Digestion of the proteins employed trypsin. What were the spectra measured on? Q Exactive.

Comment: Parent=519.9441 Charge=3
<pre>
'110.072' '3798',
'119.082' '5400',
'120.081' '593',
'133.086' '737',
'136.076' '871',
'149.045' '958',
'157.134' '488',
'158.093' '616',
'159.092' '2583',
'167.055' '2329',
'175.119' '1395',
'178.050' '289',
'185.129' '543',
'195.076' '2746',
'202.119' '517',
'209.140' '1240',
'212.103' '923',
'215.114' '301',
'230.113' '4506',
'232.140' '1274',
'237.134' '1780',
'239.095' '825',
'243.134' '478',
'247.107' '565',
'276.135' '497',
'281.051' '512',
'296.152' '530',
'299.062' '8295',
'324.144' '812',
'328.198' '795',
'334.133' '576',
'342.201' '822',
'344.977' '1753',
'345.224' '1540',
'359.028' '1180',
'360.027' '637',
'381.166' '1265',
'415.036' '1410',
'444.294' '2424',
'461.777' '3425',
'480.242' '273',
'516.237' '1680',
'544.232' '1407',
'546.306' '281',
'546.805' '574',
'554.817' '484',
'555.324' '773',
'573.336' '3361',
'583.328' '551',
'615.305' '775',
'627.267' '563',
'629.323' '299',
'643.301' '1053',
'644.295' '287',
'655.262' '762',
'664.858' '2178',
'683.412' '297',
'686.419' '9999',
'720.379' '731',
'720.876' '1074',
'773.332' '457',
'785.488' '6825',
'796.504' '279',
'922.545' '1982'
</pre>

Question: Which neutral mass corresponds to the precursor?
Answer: First m/z − 1.00728, then × 3: 1556.810 Da.

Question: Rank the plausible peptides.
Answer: TQYGWHVLEVLGR
Conf.: confident, 99%
Also possible: none close

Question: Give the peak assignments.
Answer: 175.119 y1 +R, 232.140 y2 +G, 345.224 y3 +L, 444.294 y4 +V, 573.336 y5 +E, 686.419 y6 +L, 785.488 y7 +V, 922.545 y8 +H, 461.777 y8²⁺, 554.817 y9²⁺ +W, 583.328 y10²⁺ +G, 664.858 y11²⁺ +Y, 230.113 b2 +TQ, 773.332 b6, 158.093 y1-NH3, 215.114 y2-NH3, 328.198 y3-NH3, 555.324 y5-H2O, 546.306 y9-NH3²⁺, 720.379 y12-NH3²⁺, 212.103 b2-H2O, 202.119 a2, 209.140 internal HV-CO, 237.134 internal HV, 243.134 internal LE, 296.152 internal WH-CO, 324.144 internal WH, 342.201 internal VLE, 381.166 internal GWH, 544.232 internal YGWH, 110.072 H immonium, 136.076 Y immonium, 159.092 W immonium, 720.876 y12-NH3²⁺+i

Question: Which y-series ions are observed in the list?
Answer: y1, y2, y3, y4, y5, y6, y7, y8, y9, y10 and y11.

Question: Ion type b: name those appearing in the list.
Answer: b2 and b6.

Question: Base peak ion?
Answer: The peak at m/z 686.419 belongs to y6, i.e. the last 6 residues (LEVLGR), charge 1+.

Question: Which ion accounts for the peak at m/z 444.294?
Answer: m/z 444.294 = y4; the last 4 residues (VLGR), charge 1+.